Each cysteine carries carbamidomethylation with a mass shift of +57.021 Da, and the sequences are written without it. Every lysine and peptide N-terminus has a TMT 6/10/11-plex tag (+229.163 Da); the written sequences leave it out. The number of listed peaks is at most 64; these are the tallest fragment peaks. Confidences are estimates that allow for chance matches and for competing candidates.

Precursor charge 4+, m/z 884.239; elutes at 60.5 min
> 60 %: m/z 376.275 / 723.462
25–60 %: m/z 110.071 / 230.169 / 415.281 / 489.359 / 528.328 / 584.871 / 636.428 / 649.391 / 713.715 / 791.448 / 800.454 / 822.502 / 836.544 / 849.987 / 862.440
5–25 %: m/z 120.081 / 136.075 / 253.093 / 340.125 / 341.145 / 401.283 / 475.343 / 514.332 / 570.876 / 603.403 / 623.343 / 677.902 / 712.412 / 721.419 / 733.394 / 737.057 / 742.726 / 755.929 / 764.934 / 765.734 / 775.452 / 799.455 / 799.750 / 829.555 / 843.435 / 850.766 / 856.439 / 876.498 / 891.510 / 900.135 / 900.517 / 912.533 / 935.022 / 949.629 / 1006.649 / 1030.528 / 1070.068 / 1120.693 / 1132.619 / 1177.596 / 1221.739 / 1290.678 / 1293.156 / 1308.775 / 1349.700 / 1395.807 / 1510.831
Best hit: KIEPELEGSSAVTSHDSSTNGLISFIK (very strong)
Theoretical neutral mass: 3532.9233 Da; Intensity explained: 78%; Protein: Glucose-6-phosphate isomerase (Gpi, P06745); Species: Mus musculus; Observed mass: 3532.927 Da; Residues the ladder does not order: K1-E3, P4-E5, S14-H15
Peak labels: imm(H) (110.071), imm(F) (120.081), cleaved tag (230.169), internal HD (253.093), internal SHD (340.125), y1 (376.275), b3++ (415.281), y2 (489.359), b5++ (528.328), b6++ (584.871), y3 (636.428), b7++ (649.391), b8++ (677.902), b9-H2O++ (712.412), b16+++ (713.715), b9++ (721.419), y4 (723.462), b17+++ (742.726), b10++ (764.934), b11-H2O++ (791.448), b11++ (800.454), b3 (829.555), y5 (836.544), b20+++ (843.435), b12++ (849.987), b21+++ (862.440), b13-H2O++ (891.510), b22+++ (900.135), b13++ (900.517), b14-H2O++ (935.022), y6 (949.629), y7 (1006.649), b16++ (1070.068), y8 (1120.693), y9 (1221.739), b21++ (1293.156), y10 (1308.775), b22++ (1349.700), y11 (1395.807), y12 (1510.831)

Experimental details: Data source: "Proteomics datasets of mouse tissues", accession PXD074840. organism=Mus musculus. The digestion used trypsin. The spectra come from Orbitrap Exploris 240, and fragmentation was by HCD.